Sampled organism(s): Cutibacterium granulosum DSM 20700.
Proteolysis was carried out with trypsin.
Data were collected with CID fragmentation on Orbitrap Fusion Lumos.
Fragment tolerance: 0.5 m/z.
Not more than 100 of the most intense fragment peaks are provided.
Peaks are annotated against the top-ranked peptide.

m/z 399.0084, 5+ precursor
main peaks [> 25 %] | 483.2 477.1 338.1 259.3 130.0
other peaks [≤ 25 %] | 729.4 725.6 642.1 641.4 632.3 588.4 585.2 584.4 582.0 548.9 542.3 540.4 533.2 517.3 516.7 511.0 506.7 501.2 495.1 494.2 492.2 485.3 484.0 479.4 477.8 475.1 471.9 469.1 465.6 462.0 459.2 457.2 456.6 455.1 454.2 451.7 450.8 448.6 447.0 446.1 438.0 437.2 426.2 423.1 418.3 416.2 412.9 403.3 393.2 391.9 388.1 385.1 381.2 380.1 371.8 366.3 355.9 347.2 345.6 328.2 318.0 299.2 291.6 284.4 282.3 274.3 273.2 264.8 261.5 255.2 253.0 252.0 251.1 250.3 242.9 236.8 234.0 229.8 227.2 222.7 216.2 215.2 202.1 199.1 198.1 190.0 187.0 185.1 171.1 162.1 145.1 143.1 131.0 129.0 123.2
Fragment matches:
492.2: y4
412.9: y7++ +NFA
477.1: y9++ +GA
483.2: y13+++
516.7: y14+++ +T
171.1: b2 +VA
548.9: b10++
584.4: b11++ +A
338.1: y3-NH3
143.1: a2
416.2: a4
130.0: y1-NH3 or b3++
355.9: y6++ or y10+++
Sequence: VASWTPHFIGANFAHHAK
Confidence: high, 99%
Formula: C94H131N27O22
Monoisotopic mass: 1989.9962 Da
Error: +4.7 ppm
Backbone bonds with an ion: 7 of 17
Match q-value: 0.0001
Taxon: Cutibacterium granulosum
Order not fixed by the main ion series: V1-A2, S3-W4, P6-I9, N12-A14, H15-K18